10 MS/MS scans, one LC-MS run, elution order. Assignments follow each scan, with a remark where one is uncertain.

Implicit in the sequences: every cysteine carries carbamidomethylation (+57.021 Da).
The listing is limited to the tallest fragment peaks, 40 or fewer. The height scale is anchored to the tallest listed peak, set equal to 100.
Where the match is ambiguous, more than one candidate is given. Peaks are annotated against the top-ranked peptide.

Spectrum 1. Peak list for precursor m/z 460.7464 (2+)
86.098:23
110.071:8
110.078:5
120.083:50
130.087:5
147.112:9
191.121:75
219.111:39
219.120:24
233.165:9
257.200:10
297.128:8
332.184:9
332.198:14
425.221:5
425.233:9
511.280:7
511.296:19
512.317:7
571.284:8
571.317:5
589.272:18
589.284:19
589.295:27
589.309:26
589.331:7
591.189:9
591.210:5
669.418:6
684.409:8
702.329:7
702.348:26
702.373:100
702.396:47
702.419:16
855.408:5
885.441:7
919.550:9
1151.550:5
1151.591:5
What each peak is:
y1+ 147.112
y6+ 702.373
y7++ 425.221
b2+ 219.111
b3+ 332.198
b5+ 589.295
y1-NH3+ 130.087
b5-H2O+ 571.284
imm L/I 86.098
Proposed sequence: AFLEQGQK
Assignment confidence: confident
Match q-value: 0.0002
Order not shown by the fragments: E4-Q5, G6-Q7

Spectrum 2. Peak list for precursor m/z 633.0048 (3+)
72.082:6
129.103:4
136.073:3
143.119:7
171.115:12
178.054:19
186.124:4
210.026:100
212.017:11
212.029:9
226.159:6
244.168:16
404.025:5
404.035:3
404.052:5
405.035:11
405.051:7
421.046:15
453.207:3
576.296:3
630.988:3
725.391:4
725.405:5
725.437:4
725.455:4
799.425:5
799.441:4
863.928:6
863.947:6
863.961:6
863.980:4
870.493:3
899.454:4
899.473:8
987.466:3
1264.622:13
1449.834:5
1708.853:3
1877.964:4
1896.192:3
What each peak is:
y2+ 244.168
y7+ 725.405
y15++ 799.425
y16++ 863.947
y16+++ 576.296
y17++ 899.473
b2+ 171.115
b9+ 987.466
y1-H2O+ 129.103
y16-H2O+ 1708.853
a2+ 143.119
imm V 72.082
Proposed sequence: VAEETTRAEGKPEAALPK
Assignment confidence: fairly confident
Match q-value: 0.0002
Order not shown by the fragments: E4-E9, G10-K11, P12-L16, P17-K18

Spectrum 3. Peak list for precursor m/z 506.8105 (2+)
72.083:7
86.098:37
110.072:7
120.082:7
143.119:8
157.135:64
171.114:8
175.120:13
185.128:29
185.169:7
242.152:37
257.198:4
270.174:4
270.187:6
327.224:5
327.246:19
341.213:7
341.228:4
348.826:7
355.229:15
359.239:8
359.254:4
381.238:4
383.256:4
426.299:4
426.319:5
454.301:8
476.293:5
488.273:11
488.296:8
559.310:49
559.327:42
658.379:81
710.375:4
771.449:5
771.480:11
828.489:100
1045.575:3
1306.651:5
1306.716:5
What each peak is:
y1+ 175.120
y3+ 359.239
y4+ 488.273
y5+ 559.327
y6+ 658.379
y7+ 771.480
y8+ 828.489
b2+ 185.128
b3+ 242.152
b4+ 355.229
b5+ 454.301
y3-H2O+ 341.228
a2+ 157.135
LG-CO internal 143.119
LG internal 171.114
imm V 72.083
imm L/I 86.098
Proposed sequence: ALGLVAEALR
Assignment confidence: confident
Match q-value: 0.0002
Order not shown by the fragments: A1-L2, A8-L9

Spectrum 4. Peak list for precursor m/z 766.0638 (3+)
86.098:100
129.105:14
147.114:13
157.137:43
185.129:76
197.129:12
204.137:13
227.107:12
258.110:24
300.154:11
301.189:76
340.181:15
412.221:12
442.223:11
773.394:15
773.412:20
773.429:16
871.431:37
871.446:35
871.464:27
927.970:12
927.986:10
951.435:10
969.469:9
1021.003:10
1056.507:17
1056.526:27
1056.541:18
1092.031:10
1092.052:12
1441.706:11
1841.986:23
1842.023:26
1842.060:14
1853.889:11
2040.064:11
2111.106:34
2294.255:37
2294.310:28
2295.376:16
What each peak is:
y1+ 147.114
y2+ 204.137
y3+ 301.189
y7+ 773.412
y15++ 871.446
y16++ 927.986
y18++ 1021.003
y19++ 1056.541
y20++ 1092.052
b2+ 185.129
b5+ 442.223
y4-H2O+ 412.221
PV internal 197.129
AGE internal 258.110
GEL internal 300.154
imm L/I 86.098
Proposed sequence: IAAGELPEGWEEKLPVFEPGK
Assignment confidence: fairly confident
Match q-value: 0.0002
Order not shown by the fragments: G4-E5, P7-L14, P15-E18

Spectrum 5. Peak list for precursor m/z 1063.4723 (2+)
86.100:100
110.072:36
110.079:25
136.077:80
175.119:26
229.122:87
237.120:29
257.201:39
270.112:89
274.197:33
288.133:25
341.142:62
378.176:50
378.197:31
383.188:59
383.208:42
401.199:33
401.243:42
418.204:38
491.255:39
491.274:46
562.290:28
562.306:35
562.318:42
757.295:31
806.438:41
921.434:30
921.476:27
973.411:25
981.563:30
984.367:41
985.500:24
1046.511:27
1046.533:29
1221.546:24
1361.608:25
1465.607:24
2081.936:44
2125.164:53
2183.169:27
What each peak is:
y3+ 378.176
y4+ 491.274
y5+ 562.306
y7+ 806.438
y8+ 921.476
b2+ 229.122
b4+ 401.199
b4-H2O+ 383.188
imm L/I 86.100
imm Y 136.077
Proposed sequence: LDATYPENWDDMLALCAK
Assignment confidence: fairly confident
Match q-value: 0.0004
Order not shown by the fragments: L1-D2, A3-T4, Y5-D10, M12-L13, C16-K18

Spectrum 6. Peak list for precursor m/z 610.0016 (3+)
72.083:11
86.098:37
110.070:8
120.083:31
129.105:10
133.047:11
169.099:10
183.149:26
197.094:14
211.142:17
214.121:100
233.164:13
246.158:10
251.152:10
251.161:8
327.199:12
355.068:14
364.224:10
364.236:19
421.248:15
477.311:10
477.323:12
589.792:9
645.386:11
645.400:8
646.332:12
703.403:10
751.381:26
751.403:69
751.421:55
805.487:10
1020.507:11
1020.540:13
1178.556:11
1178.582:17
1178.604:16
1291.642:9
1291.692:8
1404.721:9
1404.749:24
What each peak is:
y2+ 246.158
y6+ 703.403
y9+ 1020.507
y11+ 1178.582
y11++ 589.792
y12+ 1291.692
y12++ 646.332
y13+ 1404.749
y14++ 751.403
b2+ 214.121
b3+ 327.199
b2-NH3+ 197.094
IP-CO internal 183.149
IP internal 211.142
imm V 72.083
imm L/I 86.098
Proposed sequence: VNIPLLSAAMDKVTEAR
Assignment confidence: confident
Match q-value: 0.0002
Order not shown by the fragments: V1-N2, S7-A8, A9-D11, K12-E15, A16-R17

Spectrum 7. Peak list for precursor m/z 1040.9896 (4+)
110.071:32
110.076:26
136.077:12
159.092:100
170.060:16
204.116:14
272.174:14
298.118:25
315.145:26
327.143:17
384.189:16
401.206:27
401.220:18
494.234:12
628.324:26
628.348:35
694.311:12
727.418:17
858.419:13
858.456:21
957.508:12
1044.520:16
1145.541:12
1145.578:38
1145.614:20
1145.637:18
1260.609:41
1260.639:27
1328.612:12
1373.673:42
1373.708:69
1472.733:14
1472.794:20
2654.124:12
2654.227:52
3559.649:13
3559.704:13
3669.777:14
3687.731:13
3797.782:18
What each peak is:
y3+ 401.220
y6+ 628.348
y7+ 727.418
y8+ 858.456
y11+ 1145.614
y12+ 1260.639
y13+ 1373.708
y14+ 1472.794
b31+++ 1145.541
y3-NH3+ 384.189
b3-H2O+ 327.143
b12-H2O+ 1260.609
imm H 110.071
imm Y 136.077
imm W 159.092
Proposed sequence: GTWQQLAEAGVHEVPTGDFSYYDHVLDTSVMVGAVPER
Assignment confidence: tentative

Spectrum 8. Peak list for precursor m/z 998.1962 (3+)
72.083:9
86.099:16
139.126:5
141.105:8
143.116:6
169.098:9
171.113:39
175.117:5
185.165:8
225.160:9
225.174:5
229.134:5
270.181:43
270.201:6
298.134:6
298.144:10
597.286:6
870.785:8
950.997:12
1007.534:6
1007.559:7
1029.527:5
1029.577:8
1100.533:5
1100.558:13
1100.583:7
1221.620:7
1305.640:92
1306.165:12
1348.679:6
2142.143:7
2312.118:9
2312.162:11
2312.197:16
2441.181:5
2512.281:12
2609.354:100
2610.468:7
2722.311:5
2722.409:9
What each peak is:
y1+ 175.117
y9+ 1029.577
y12+ 1348.679
y17++ 950.997
y18++ 1007.534
y20++ 1100.558
y22++ 1221.620
b2+ 171.113
b3+ 270.181
y2-NH3+ 229.134
a2+ 143.116
PAELGE internal 597.286
imm V 72.083
imm L/I 86.099
Proposed sequence: VAVIPAELGELPALRDFGDEEVLAELAR
Assignment confidence: fairly confident
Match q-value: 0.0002
Order not shown by the fragments: V1-A2, I4-A6, E7-L8, G9-E10, P12-D16, F17-D19, E20-A27

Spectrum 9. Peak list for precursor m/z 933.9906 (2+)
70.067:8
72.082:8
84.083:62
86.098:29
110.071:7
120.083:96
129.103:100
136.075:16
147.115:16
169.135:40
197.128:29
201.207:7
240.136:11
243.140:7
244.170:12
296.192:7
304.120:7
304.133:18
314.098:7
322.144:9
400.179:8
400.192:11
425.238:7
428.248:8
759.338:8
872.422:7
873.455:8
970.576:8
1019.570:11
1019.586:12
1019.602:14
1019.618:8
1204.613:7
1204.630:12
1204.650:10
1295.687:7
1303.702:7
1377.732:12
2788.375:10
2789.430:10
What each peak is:
y1+ 147.115
y2+ 244.170
y9+ 970.576
y11+ 1204.650
b3+ 322.144
y1-H2O+ 129.103
b3-H2O+ 304.133
b13-H2O+ 1377.732
imm P 70.067
imm V 72.082
imm K-NH3 84.083
imm L/I 86.098
imm F 120.083
imm Y 136.075
Proposed sequence: SSFLEVAYTLINGDLPK
Assignment confidence: fairly confident
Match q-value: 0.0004
Order not shown by the fragments: S1-F3, L4-V6, A7-Y8, T9-L15

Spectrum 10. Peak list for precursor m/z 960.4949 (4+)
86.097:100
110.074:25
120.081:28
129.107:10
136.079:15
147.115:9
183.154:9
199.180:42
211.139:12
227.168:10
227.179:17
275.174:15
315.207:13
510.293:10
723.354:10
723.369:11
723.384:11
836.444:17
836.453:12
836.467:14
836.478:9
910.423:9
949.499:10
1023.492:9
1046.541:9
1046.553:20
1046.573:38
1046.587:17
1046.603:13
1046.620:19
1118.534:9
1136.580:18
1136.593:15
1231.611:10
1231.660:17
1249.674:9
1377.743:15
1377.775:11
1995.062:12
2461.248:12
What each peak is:
y1+ 147.115
y3+ 275.174
y7+ 723.369
y8+ 836.453
y10+ 1046.587
y13+ 1377.775
y23++ 1231.660
b2+ 227.179
b10+ 1136.593
b11+ 1249.674
b12+ 1377.743
b22++ 1231.611
a2+ 199.180
PILAD internal 510.293
imm L/I 86.097
imm H 110.074
imm F 120.081
Proposed sequence: ILTVDLHTDQIQGFFDGPVDHLFALPILADYVGAK
Assignment confidence: fairly confident
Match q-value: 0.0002
Order not shown by the fragments: T3-Q10, G13-L22, F23-L25, P26-I27, A29-V32, G33-A34

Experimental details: The sample is from Streptomyces globisporus. Streptomyces isolates from the rhizosphere of wild medicinal plants are screened for novel bioactive compounds, with shotgun proteomics used to support discovery and characterization. Isolates were grown in ISP-4 broth for three days and their intracellular proteins were profiled. Sample conditions: material: mycelium; setting: rhizosphere isolate of wild medicinal plants; medium: ISP-4 broth; time: 3 days growth; extract: intracellular proteins, tryptic digest. The sample was digested using trypsin. MS used: TripleTOF 5600.